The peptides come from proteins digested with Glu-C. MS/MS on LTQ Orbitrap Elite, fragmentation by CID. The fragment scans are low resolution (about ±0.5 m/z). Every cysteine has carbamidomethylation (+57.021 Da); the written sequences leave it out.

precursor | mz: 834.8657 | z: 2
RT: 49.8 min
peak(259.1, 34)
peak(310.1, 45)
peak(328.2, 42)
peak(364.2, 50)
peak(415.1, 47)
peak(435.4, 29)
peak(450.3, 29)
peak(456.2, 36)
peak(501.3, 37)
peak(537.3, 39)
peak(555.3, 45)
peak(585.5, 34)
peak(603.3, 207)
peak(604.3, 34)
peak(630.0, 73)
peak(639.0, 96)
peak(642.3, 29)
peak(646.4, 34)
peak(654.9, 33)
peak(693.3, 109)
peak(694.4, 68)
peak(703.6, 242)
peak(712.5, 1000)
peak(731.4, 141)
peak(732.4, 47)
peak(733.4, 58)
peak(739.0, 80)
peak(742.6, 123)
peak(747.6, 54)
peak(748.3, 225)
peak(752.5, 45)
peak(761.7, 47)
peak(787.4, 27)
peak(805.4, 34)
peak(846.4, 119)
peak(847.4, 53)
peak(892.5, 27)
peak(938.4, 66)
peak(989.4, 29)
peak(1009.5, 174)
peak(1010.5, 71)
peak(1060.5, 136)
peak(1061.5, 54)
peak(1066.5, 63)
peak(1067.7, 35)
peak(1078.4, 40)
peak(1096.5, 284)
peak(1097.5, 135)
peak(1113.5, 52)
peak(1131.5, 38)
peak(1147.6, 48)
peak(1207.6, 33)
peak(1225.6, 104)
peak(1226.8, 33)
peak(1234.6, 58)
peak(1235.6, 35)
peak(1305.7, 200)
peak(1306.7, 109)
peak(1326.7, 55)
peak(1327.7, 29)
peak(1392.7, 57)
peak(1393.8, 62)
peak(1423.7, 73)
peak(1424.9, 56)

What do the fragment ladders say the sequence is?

The precursor is at m/z 834.8657, its charge is 2+, and its neutral mass is 1667.717 Da.

y-ion ladder, read starting at the C-terminus, from H2O plus a proton (19.018):
y 364.2: +345.2 = a stretch that the mass alone does not identify
y 603.3: +239.1 = a stretch that the mass alone does not identify
y 731.4: +128.1 = K/Q
y 846.4: +115.0 = D
y 1009.5: +163.1 = Y
y 1096.5: +87.0 = S
y 1225.6: +129.1 = E
y 1326.7: +101.1 = T
y 1423.7: +97.0 = P
Step from the last y ion to MH+: 245.0 = maybe M + N; order not shown

Starting from a proton (1.007), the b series reads from the N-terminus:
b 938.4: +937.4 = a stretch that the mass alone does not identify
b 1066.5: +128.1 = K/Q
b 1234.6: +168.1 = maybe A + P; order not shown
b 1305.7: +71.1 = A
b 1392.7: +87.0 = S
Mass difference, last b ion to MH+ minus H2O: 258.0 = possibly E + E

Sequence with mass gaps: (245.0 Da)PTESYD(K/Q)(168.1 Da)AS(258.0 Da).

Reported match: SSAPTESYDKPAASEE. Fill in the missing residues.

245.0 = SSA (calculated 245.101)
168.1 = PA (calculated 168.090)
258.0 = EE (calculated 258.085)
Calculated mass 1667.716 Da; observed 1667.717 Da.

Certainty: 0.99
Annotation:
259.1 y(2)-H2O
364.2 y(3)
555.3 b(6)-H2O
603.3 y(6)
604.3 y(6) isotope
642.3 b(7)-H2O
703.6 y(13)-H2O²⁺
712.5 y(13)²⁺
731.4 y(7)
732.4 y(7) isotope
739.0 y(14)-H2O²⁺
748.3 y(14)²⁺
805.4 b(8)-H2O
846.4 y(8)
847.4 y(8) isotope
938.4 b(9)
1009.5 y(9)
1010.5 y(9) isotope
1066.5 b(10)
1078.4 y(10)-H2O
1096.5 y(10)
1097.5 y(10) isotope
1207.6 y(11)-H2O
1225.6 y(11)
1226.8 y(11) isotope
1234.6 b(12)
1235.6 b(12) isotope
1305.7 b(13)
1306.7 b(13) isotope
1326.7 y(12)
1327.7 y(12) isotope
1392.7 b(14)
1393.8 b(14) isotope
1423.7 y(13)
1424.9 y(13) isotope